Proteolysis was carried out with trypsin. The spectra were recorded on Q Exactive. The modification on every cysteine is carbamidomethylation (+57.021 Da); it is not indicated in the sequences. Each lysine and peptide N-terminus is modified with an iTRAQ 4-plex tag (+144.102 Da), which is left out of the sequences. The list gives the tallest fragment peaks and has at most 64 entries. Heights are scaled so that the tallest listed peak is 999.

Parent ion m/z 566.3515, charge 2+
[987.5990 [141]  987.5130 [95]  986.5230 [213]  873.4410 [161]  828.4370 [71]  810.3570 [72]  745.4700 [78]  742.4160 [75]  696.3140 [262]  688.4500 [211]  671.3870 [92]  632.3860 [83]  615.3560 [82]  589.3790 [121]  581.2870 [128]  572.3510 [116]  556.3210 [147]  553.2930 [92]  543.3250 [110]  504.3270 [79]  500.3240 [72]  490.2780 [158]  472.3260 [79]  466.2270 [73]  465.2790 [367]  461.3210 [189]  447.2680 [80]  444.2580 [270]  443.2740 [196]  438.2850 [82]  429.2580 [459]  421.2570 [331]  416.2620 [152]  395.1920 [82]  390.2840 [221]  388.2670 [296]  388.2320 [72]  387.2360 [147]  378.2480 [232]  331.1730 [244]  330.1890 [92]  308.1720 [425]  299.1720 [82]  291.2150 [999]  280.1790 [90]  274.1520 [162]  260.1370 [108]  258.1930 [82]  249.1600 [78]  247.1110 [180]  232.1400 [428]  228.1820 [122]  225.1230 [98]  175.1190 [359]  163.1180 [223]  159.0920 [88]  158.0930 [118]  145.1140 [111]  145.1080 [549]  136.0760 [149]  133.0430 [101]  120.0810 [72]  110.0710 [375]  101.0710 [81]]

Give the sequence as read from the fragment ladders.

The 2+ precursor at m/z 566.3515 corresponds to a neutral mass of 1130.688 Da.

y series (read from the C-terminus; start 19.018, water plus a proton):
y1 291.2150: +272.1972 = K(+144.10)
y2 390.2840: +99.0690 = V
y3 461.3210: +71.0370 = A
y4 589.3790: +128.0580 = Q
y5 688.4500: +99.0710 = V
From the end of the y ladder to the whole peptide (MH+): 443.25 = a mass that would fit L/I + W, after taking off the terminal +144.10

b series | from N-terminus | start H+ (1.007):
b1 260.1370: +259.1297 = D with the terminal +144.10
b2 331.1730: +71.0360 = A
b3 444.2580: +113.0850 = L/I
b4 543.3250: +99.0670 = V
b5 671.3870: +128.0620 = Q
b6 742.4160: +71.0290 = A
Step from the final b ion to the whole peptide (MH+ - H2O): 371.27 = a mass that would fit K(+144.10) + V

Peptide match DAIVQAVK; calc. mass 1130.690 Da. The masses do not tell L from I, so that choice is not read from the ladders.

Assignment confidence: 0.99
What each peak is: 291.2150 y1, 145.1080 cleaved tag, 232.1400 a1, 444.2580 b3, 331.1730 b2, 390.2840 y2, 688.4500 y5, 461.3210 y3, 416.2620 a3, 589.3790 y4, 572.3510 y4-17, 543.3250 b4, 260.1370 b1, 671.3870 b5, 299.1720 int. VQA, 101.0710 imm. Q, 742.4160 b6